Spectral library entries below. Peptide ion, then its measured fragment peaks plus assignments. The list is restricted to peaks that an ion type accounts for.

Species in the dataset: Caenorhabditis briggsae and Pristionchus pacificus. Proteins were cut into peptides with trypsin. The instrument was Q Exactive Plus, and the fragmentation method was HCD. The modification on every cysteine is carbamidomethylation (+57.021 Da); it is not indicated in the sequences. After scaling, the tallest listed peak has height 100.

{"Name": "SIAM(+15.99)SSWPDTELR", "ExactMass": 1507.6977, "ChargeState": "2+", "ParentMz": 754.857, "ions": {"173.129": [43, "a2"],"175.119": [17, "y1"],"185.092": [5, "int(PD-CO)"],"201.123": [30, "b2"],"213.087": [7, "int(PD)"],"215.140": [5, "int(EL-CO)"],"219.081": [22, "int(AM(+15.99))"],"235.076": [9, "int(M(+15.99)S)"],"243.134": [5, "int(EL)"],"244.167": [5, "a3"],"272.161": [26, "b3"],"288.204": [8, "y2"],"306.111": [8, "int(AM(+15.99)S)"],"419.199": [8, "b4"],"506.222": [5, "b5"],"518.294": [8, "y4"],"593.256": [5, "b6"],"622.797": [5, "y11-CH4SO++"],"623.296": [5, "y11-CH4SO++ isotope"],"654.800": [9, "y11++"],"730.373": [100, "y6"],"745.846": [6, "p-H2O++"],"761.337": [6, "b7-H2O"],"916.453": [29, "y7"],"1003.483": [30, "y8"],"1090.519": [38, "y9"],"1237.542": [11, "y10"]}}
Probability: 0.99

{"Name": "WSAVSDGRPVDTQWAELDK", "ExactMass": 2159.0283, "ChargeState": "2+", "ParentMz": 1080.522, "ions": {"159.092": [24, "Imm-W"],"244.130": [7, "y2-H2O"],"256.109": [5, "b2-H2O"],"262.140": [50, "y2"],"274.120": [8, "b2"],"327.145": [18, "b3-H2O"],"345.155": [17, "b3"],"375.224": [63, "y3"],"416.229": [13, "a4"],"444.223": [19, "b4"],"486.253": [6, "y4-H2O"],"504.267": [35, "y4"],"575.305": [36, "y5"],"628.268": [4, "b6-H2O"],"646.284": [28, "b6"],"700.339": [7, "b13++"],"700.839": [7, "b13++ isotope"],"757.884": [52, "y13++"],"761.385": [22, "y6"],"793.370": [8, "b14++"],"793.873": [9, "b14++ isotope"],"815.393": [5, "y14++"],"815.898": [5, "y14++ isotope"],"828.887": [17, "b15++"],"842.384": [5, "b8-NH3"],"858.921": [9, "y15++"],"859.406": [41, "b8"],"884.413": [4, "b16-H2O++"],"889.440": [5, "y7"],"893.415": [26, "b16++"],"908.440": [9, "y16++"],"943.964": [15, "y17++"],"944.468": [19, "y17++ isotope"],"949.958": [14, "b17++"],"987.487": [16, "y18++"],"990.489": [76, "y8"],"1007.469": [26, "b18++"],"1055.526": [16, "b10"],"1071.519": [53, "p-H2O++"],"1072.016": [100, "p-NH3++"],"1105.508": [12, "y9"],"1170.554": [78, "b11"],"1271.601": [9, "b12"],"1301.624": [22, "y11"],"1399.657": [33, "b13"],"1514.760": [38, "y13"],"1557.749": [5, "a14"],"1585.721": [28, "b14"],"1629.787": [10, "y14"],"1656.782": [28, "b15"],"1716.815": [16, "y15"],"1785.821": [28, "b16"],"1898.912": [20, "b17"],"2013.932": [12, "b18"]}}
Probability: 0.99

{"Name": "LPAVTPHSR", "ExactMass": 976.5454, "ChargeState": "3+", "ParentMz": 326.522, "ions": {"70.066": [56, "Imm-P"],"72.082": [22, "Imm-V"],"74.061": [6, "Imm-T"],"86.097": [100, "Imm-L/I"],"110.072": [6, "Imm-H"],"112.087": [3, "Imm-R-NH3"],"158.092": [2, "y1-NH3"],"175.119": [26, "y1"],"183.149": [11, "a2"],"200.108": [2, "y3++"],"211.144": [4, "b2"],"248.634": [10, "y4++"],"262.150": [5, "y2"],"268.166": [5, "int(PAV)"],"272.161": [3, "int(AVT)"],"288.828": [50, "y8+++"],"299.158": [5, "y5++"],"348.691": [3, "y6++"],"369.214": [2, "int(PAVT)"],"384.212": [5, "y7++"],"399.209": [3, "y3"],"432.738": [6, "y8++"],"496.263": [19, "y4"],"597.308": [8, "y5"],"696.380": [8, "y6"],"767.412": [5, "y7"]}}
Probability: 0.99

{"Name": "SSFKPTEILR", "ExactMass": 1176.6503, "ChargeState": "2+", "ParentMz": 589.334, "ions": {"84.082": [8, "Imm-K-NH3"],"86.097": [4, "Imm-L/I"],"102.055": [1, "Imm-E"],"120.081": [29, "Imm-F"],"147.076": [4, "a2"],"175.072": [5, "b2"],"175.119": [8, "y1"],"271.176": [1, "y2-NH3"],"276.171": [24, "int(FK)"],"304.129": [12, "b3-H2O"],"322.140": [2, "b3"],"363.204": [2, "int(SFK)"],"364.719": [3, "y6++"],"401.289": [3, "y3"],"419.760": [1, "y7-H2O++"],"420.255": [1, "y7-NH3++"],"428.767": [12, "y7++"],"432.227": [1, "b4-H2O"],"450.238": [3, "b4"],"502.301": [7, "y8++"],"545.815": [4, "y9++"],"580.330": [7, "p-H2O++"],"631.374": [4, "y5"],"728.431": [100, "y6"],"777.373": [1, "b7"],"856.526": [8, "y7"],"1003.586": [4, "y8"]}}
Probability: 0.99

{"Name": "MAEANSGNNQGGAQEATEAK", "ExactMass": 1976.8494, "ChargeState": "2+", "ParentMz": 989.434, "ions": {"147.113": [18, "y1"],"175.090": [16, "a2"],"200.139": [4, "y2-H2O"],"201.087": [16, "int(AE)"],"203.085": [31, "b2"],"218.150": [57, "y2"],"272.124": [9, "int(AEA)"],"302.133": [4, "int(EAT)"],"329.182": [16, "y3-H2O"],"332.128": [44, "b3"],"347.193": [38, "y3"],"403.165": [27, "b4"],"448.241": [63, "y4"],"500.183": [8, "b5-NH3"],"517.206": [19, "b5"],"519.279": [46, "y5"],"587.217": [12, "b6-NH3"],"604.242": [13, "b6"],"644.238": [5, "b7-NH3"],"648.321": [34, "y6"],"722.821": [4, "y15-NH3++"],"731.329": [7, "y15++"],"758.281": [8, "b8-NH3"],"759.360": [5, "y7-NH3"],"776.385": [32, "y7"],"779.847": [9, "y16-NH3++"],"788.351": [12, "y16++"],"815.358": [12, "y17-NH3++"],"823.877": [20, "y17++"],"847.415": [21, "y8"],"888.390": [8, "y18++"],"889.345": [8, "b9"],"904.438": [27, "y9"],"915.395": [5, "y19-NH3++"],"961.460": [100, "y10"],"980.421": [19, "p-H2O++"],"980.923": [49, "p-NH3++"],"1000.384": [16, "b10-NH3"],"1017.405": [18, "b10"],"1057.406": [6, "b11-NH3"],"1072.490": [19, "y11-NH3"],"1089.520": [31, "y11"],"1203.564": [37, "y12"],"1300.579": [6, "y13-NH3"],"1317.604": [23, "y13"],"1357.586": [8, "y14-NH3"],"1374.633": [48, "y14"],"1444.624": [8, "y15-NH3"],"1461.663": [44, "y15"],"1558.677": [11, "y16-NH3"],"1575.700": [38, "y16"],"1646.730": [10, "y17"]}}
Probability: 0.99